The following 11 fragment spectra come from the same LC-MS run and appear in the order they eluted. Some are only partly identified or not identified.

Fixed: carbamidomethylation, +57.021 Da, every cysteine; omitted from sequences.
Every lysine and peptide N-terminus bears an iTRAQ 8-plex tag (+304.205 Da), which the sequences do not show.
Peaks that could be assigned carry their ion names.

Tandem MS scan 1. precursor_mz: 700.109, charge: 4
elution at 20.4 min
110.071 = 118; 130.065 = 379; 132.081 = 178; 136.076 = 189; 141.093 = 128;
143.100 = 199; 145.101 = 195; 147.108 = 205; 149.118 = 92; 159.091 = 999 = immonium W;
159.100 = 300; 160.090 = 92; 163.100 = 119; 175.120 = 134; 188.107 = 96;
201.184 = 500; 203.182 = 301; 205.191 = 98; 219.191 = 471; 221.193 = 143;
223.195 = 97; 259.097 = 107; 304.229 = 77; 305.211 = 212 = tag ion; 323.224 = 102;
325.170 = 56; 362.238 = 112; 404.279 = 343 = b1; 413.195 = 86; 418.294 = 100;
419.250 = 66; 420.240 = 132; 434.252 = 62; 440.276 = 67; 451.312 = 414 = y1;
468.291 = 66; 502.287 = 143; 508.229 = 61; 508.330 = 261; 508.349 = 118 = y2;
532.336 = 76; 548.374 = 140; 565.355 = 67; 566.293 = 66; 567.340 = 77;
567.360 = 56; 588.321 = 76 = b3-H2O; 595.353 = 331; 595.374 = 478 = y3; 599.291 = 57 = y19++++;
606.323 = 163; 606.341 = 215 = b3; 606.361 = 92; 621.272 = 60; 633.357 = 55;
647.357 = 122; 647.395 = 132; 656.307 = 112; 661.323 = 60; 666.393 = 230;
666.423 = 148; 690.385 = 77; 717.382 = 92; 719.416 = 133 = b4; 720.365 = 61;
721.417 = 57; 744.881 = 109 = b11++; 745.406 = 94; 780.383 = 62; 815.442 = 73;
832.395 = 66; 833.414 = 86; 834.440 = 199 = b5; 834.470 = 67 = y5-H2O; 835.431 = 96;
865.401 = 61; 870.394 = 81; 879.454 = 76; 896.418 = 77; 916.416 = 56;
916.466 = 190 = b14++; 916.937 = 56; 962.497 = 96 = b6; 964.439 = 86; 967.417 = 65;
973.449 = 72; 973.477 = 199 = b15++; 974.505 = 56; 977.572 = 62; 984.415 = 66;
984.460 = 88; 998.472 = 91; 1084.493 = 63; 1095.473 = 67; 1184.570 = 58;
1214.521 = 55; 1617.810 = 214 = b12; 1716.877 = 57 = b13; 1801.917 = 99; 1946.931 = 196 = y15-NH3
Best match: VSDIDQPSRADEVDNWASGK [very strong]
Formula: C105[13C]14H189N33[15N]2O42
Share of listed intensity explained: 31%
Precursor neutral mass: 2796.407 Da

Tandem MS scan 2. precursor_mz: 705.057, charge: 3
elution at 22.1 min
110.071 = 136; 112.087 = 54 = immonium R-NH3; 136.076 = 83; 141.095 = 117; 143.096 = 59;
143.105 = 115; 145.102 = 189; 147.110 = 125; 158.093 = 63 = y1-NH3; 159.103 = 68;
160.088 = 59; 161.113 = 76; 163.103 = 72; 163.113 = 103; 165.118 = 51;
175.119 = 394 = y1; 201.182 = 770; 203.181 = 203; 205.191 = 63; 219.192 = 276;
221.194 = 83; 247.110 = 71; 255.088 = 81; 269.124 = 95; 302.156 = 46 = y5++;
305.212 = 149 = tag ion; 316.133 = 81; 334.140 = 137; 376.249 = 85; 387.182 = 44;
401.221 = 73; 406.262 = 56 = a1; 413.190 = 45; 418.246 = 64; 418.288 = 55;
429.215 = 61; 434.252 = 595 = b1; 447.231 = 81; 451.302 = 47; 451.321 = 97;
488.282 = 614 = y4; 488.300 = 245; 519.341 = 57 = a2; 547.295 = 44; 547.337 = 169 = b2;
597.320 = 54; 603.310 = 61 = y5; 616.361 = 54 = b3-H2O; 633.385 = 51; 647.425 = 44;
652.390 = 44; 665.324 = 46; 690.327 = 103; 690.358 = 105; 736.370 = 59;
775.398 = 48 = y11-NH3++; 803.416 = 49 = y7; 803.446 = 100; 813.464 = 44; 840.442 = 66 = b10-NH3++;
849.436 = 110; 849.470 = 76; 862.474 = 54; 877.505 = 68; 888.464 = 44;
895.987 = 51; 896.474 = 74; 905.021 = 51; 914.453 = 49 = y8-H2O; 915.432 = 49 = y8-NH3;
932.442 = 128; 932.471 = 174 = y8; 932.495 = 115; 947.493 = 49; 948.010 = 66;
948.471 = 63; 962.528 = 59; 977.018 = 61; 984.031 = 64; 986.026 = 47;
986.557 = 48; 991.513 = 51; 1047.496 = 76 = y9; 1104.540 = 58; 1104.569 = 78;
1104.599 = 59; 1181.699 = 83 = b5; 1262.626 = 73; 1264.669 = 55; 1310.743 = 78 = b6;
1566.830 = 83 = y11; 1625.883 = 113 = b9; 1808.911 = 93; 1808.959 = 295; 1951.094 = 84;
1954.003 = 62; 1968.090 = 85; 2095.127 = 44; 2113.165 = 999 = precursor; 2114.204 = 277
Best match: EISKDEISDALER [very strong]
Formula: C76[13C]14H153N23[15N]2O32
Share of listed intensity explained: 37%
Precursor neutral mass: 2112.149 Da

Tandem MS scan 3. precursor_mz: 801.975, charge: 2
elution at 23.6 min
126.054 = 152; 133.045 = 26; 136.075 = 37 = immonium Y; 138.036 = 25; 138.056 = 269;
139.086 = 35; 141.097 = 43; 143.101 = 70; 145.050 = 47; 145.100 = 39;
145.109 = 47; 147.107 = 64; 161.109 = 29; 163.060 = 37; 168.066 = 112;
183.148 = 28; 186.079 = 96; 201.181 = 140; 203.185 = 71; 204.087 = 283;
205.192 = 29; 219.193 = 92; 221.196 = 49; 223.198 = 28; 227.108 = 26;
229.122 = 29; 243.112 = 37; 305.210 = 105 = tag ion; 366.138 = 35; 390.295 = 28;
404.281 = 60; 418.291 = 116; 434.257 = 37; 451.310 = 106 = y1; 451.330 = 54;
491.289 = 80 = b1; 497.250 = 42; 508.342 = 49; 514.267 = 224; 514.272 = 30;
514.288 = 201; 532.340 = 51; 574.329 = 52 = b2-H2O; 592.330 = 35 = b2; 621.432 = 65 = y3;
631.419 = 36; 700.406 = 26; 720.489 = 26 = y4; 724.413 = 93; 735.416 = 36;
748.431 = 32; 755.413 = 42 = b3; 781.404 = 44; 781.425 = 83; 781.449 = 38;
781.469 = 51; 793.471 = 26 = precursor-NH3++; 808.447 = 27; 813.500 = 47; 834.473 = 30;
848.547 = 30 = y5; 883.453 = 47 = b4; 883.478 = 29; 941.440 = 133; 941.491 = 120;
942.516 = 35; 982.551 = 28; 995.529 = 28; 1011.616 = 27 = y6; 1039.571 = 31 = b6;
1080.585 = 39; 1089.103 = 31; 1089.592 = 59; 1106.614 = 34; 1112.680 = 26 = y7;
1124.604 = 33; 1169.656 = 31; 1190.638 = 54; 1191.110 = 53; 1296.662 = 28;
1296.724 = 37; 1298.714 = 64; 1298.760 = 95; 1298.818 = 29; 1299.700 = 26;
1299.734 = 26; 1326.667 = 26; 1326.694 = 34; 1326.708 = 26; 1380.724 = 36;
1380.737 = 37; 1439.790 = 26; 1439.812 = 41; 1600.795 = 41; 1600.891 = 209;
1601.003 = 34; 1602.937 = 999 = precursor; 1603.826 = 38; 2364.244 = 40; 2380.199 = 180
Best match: WTYQVGLK [strong]
Formula: C62[13C]14H119N17[15N]2O18
Share of listed intensity explained: 25%
Precursor neutral mass: 1601.935 Da

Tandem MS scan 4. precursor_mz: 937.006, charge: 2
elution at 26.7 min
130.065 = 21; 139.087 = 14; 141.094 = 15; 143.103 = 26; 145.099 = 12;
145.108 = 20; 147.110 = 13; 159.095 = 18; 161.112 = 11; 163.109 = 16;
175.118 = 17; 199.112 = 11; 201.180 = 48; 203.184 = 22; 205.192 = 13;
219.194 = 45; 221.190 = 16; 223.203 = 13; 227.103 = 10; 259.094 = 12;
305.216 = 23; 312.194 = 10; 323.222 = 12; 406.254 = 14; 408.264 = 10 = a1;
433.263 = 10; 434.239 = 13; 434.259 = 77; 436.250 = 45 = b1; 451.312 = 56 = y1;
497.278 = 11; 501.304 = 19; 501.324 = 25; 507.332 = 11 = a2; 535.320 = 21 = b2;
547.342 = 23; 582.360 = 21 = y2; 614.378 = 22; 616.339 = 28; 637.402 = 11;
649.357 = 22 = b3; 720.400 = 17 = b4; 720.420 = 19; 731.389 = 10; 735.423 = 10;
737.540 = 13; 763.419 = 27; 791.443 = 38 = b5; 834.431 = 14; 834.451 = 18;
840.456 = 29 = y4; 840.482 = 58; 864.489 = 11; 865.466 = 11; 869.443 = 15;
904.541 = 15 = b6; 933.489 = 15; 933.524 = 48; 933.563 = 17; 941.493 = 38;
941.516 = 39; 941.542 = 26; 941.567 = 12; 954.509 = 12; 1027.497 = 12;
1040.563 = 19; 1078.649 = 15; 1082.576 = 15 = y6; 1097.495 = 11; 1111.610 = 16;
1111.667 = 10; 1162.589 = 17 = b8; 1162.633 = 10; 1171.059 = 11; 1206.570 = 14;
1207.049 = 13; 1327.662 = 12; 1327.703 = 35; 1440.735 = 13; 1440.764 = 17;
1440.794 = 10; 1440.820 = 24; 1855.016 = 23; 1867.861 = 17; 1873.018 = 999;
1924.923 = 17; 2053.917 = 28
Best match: MVNAALEEEMK [strong]
Formula: C66[13C]14H137N19[15N]2O25S2
Share of listed intensity explained: 12%
Precursor neutral mass: 1871.997 Da
Probable second peptide in the scan: EISEAVPIDDVAGVR (2+, m/z 937.51): y1 175.118, b2 547.342, y6 616.339, b5 834.451, b6 933.524, y11 1111.610, y14 1440.764

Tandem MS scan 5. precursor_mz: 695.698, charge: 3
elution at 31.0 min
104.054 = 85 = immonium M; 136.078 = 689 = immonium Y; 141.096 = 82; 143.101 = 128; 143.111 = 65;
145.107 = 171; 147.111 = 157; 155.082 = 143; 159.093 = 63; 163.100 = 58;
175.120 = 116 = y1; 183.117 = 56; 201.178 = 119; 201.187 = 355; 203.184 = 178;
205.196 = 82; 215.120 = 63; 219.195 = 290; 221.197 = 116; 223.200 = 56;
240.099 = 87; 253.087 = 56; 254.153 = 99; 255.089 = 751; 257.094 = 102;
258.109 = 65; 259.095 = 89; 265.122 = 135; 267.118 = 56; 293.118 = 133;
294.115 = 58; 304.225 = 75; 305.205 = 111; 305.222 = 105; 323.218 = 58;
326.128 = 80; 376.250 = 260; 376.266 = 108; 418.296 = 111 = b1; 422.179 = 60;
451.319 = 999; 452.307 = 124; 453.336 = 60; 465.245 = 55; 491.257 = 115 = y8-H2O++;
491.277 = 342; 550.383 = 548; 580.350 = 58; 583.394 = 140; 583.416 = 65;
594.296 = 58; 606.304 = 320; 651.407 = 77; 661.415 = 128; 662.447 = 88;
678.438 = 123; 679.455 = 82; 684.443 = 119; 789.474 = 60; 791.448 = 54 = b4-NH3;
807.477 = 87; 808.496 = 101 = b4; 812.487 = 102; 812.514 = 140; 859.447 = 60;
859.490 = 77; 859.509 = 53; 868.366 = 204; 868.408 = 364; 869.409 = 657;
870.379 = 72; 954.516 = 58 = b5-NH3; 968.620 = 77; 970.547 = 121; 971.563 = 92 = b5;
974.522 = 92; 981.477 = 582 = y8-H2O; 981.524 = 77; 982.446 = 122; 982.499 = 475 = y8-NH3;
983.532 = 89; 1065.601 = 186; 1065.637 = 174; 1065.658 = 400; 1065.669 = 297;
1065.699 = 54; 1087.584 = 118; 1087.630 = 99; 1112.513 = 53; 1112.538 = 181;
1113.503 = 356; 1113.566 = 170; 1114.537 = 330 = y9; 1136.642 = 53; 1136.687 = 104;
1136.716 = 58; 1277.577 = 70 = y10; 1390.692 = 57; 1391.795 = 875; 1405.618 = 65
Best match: LNIYYDMQHSVLER [weak]
Precursor neutral mass: 2084.072 Da

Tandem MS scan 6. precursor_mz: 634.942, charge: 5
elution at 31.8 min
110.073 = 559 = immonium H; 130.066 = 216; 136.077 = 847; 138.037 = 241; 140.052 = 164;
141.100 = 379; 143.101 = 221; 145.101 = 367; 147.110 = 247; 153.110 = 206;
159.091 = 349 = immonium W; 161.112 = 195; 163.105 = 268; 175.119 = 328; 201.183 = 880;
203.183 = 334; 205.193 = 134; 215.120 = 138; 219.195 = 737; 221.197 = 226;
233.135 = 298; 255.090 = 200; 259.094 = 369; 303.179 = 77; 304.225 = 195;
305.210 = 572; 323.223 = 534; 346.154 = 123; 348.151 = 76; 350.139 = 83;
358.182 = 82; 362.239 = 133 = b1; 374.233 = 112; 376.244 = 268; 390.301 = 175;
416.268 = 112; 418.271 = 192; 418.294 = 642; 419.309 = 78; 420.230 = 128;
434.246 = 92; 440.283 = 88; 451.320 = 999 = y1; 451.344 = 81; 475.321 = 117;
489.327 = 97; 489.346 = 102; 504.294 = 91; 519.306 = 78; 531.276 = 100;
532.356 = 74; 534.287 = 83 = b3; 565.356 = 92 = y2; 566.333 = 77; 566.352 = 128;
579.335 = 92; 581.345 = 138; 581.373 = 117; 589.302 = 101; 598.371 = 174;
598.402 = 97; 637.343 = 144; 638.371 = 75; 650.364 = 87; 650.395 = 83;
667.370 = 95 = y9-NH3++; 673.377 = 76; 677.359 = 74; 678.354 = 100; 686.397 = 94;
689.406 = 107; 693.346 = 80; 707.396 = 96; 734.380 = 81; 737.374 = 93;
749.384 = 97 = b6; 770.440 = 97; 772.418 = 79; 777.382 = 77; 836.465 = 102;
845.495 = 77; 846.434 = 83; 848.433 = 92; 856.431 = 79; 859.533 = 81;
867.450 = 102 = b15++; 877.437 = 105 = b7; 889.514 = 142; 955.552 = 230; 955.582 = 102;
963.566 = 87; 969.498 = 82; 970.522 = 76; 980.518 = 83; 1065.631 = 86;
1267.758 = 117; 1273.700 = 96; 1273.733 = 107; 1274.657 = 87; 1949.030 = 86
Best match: GDGSGAQVVAHELAHSWTGNLITNK [strong]
Formula: C124[13C]14H220N40[15N]2O43
Share of listed intensity explained: 14%
Precursor neutral mass: 3169.674 Da

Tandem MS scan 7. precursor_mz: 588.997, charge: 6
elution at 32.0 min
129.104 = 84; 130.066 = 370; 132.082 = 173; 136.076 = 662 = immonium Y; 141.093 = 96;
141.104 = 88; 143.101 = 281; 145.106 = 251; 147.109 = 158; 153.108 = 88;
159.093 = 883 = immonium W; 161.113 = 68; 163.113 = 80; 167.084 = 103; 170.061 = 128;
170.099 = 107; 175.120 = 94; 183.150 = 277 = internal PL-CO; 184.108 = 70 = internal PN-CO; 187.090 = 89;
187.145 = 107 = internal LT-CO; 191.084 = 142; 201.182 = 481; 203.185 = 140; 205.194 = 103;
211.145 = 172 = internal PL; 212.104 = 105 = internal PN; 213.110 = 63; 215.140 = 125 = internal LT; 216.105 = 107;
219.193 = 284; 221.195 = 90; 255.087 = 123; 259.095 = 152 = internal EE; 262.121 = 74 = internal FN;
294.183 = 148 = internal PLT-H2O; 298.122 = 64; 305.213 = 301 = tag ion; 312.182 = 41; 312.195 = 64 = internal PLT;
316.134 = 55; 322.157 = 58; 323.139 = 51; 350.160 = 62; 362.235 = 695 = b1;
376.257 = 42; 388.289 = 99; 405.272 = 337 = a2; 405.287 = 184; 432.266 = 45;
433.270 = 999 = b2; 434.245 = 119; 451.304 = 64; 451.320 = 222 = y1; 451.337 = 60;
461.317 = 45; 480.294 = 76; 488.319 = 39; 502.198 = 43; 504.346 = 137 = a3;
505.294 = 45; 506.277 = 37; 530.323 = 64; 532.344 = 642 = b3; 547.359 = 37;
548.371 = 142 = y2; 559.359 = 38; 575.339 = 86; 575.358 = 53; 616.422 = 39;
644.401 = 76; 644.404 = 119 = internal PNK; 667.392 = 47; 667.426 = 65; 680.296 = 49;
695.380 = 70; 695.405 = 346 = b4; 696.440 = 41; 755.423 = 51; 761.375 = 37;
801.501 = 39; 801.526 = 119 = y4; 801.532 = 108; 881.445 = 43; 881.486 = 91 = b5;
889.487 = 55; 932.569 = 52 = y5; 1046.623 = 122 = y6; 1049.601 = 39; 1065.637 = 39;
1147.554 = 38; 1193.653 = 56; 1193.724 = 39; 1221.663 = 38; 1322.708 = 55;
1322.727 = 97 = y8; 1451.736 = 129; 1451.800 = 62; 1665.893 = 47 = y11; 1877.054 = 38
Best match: GAVYWEPNKPLTIEEFNMPRPK [very strong]
Formula: C142[13C]21H254N39[15N]3O42S
Share of listed intensity explained: 53%
Precursor neutral mass: 3527.938 Da

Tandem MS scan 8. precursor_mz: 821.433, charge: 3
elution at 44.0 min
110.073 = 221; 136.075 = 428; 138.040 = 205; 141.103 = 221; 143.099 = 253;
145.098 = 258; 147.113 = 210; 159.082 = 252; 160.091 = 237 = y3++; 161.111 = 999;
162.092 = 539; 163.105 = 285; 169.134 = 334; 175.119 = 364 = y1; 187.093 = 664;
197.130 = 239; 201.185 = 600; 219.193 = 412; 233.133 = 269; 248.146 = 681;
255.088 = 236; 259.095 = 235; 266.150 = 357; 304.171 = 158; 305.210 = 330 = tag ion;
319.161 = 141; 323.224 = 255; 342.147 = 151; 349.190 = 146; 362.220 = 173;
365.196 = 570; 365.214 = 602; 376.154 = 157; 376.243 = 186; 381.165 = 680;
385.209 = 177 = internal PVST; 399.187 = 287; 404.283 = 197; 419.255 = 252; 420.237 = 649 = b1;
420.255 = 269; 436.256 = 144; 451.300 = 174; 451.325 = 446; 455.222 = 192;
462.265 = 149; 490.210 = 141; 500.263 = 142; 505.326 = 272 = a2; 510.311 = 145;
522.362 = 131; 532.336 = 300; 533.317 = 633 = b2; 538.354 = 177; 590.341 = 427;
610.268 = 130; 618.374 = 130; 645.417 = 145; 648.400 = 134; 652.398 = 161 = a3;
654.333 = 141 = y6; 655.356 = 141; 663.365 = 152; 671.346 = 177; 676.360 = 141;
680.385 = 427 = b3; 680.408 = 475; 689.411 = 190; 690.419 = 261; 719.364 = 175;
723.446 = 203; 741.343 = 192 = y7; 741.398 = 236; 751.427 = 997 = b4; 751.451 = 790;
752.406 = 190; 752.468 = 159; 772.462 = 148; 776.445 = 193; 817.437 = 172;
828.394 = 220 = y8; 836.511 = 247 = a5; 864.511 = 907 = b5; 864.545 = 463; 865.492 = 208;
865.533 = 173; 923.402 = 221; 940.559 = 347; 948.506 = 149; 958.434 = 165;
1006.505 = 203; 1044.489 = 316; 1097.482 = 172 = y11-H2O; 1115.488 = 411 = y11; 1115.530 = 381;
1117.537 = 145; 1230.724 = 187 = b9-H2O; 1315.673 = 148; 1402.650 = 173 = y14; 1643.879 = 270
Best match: DIFAIPVSTVASESSFSTSGR [very strong]
Formula: C101[13C]7H172N27[15N]O37
Share of listed intensity explained: 24%
Precursor neutral mass: 2461.277 Da

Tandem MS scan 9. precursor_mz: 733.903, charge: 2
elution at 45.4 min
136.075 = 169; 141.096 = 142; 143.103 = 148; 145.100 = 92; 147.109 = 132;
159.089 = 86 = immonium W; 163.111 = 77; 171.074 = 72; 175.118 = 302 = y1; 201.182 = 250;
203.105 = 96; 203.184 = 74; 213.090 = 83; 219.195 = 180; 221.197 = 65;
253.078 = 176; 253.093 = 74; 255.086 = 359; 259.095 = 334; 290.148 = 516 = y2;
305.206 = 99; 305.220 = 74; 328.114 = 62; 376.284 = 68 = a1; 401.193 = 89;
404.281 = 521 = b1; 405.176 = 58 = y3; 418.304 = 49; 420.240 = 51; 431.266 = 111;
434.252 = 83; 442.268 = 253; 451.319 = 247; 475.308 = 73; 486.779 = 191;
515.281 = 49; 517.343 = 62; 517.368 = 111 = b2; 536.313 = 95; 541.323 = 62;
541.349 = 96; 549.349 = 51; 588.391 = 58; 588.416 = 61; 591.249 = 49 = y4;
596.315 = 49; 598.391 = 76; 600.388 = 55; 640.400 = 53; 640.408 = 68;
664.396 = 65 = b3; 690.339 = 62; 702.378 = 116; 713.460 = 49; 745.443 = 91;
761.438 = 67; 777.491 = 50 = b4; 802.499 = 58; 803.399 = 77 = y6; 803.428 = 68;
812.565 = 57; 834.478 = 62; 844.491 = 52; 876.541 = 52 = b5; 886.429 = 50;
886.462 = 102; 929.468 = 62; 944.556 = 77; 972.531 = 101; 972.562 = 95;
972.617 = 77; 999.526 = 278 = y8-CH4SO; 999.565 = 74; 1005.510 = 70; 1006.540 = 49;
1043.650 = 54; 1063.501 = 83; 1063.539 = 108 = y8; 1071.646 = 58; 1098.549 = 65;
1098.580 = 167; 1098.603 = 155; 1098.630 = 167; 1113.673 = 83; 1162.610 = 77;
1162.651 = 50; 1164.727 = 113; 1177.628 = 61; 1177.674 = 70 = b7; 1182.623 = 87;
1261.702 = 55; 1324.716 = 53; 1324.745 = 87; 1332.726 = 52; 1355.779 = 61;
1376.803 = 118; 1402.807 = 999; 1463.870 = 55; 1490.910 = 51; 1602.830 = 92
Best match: VLM[+15.9949]LVWDDR [very strong]
Formula: C59[13C]7H107N16[15N]O18S
Share of listed intensity explained: 21%
Precursor neutral mass: 1465.791 Da

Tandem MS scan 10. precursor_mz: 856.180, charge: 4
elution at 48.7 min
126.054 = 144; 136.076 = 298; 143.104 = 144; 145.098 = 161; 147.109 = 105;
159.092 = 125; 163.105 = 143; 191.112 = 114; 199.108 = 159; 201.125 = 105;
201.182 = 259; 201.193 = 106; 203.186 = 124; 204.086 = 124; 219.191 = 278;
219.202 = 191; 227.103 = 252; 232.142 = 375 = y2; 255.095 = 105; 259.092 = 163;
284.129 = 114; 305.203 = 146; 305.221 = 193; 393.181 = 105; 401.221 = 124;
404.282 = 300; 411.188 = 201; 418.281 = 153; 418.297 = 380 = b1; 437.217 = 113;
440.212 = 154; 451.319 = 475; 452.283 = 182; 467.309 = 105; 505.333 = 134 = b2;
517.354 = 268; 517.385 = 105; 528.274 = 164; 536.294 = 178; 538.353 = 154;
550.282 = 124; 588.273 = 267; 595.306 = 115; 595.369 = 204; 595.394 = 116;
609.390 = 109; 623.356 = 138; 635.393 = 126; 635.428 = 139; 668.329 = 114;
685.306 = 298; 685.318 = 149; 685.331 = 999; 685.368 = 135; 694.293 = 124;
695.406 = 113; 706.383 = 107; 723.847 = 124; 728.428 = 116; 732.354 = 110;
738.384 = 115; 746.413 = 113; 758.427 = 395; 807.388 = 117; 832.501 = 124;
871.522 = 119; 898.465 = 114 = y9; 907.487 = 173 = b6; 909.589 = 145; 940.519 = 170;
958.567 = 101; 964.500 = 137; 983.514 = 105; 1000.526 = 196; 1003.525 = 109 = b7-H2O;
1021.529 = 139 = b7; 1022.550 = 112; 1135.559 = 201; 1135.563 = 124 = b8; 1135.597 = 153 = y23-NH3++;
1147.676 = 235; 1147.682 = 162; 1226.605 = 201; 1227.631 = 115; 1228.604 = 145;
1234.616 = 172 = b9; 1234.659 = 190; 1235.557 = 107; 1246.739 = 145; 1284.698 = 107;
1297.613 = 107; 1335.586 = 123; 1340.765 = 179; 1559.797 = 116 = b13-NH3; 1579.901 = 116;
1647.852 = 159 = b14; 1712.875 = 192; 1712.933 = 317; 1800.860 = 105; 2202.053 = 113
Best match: ISSNNSNNVGDGLAFFIAAPETTIPPGSNGR [strong]
Formula: C141[13C]7H233N42[15N]O50
Share of listed intensity explained: 13%
Precursor neutral mass: 3420.691 Da

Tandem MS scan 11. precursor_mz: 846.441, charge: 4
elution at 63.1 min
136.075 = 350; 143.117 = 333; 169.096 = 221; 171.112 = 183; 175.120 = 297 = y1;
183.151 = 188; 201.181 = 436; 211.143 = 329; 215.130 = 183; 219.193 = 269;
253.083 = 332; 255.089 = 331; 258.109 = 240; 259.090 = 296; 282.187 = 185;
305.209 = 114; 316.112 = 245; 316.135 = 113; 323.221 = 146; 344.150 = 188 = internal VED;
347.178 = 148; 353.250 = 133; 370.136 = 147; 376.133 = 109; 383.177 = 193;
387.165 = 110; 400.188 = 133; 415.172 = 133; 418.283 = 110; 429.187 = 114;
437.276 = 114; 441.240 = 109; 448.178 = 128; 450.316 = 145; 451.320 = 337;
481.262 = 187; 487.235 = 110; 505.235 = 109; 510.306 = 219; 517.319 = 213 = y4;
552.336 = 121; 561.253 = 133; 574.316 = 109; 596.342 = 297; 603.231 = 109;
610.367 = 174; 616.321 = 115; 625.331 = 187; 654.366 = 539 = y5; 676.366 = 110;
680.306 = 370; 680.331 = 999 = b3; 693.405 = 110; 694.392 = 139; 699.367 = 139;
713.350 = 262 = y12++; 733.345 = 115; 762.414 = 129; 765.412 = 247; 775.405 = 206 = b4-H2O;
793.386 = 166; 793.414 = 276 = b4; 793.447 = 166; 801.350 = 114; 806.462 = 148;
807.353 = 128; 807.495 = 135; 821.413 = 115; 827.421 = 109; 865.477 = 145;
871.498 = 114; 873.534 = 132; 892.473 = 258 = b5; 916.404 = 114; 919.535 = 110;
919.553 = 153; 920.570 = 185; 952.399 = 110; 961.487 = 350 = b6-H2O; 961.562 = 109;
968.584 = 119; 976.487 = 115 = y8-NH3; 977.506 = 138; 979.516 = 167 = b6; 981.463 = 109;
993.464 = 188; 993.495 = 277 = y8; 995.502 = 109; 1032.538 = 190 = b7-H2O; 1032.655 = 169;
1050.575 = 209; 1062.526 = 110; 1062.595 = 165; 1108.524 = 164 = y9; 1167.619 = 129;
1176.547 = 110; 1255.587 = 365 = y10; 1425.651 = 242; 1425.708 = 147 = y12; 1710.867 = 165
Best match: MEDLVSAPLAVEDALVGLFDHSDHTLQR [strong]
Formula: C141[13C]7H236N39[15N]O48S
Share of listed intensity explained: 26%
Precursor neutral mass: 3381.735 Da

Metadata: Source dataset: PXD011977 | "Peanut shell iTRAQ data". The material is from Arachis hypogaea. Recorded for this sample: run type: fraction series; material: shell; extract: high-pH reversed-phase peptide fraction; itraq channels: mixed treatment conditions. The protease used was trypsin. Instrument of acquisition: TripleTOF 5600.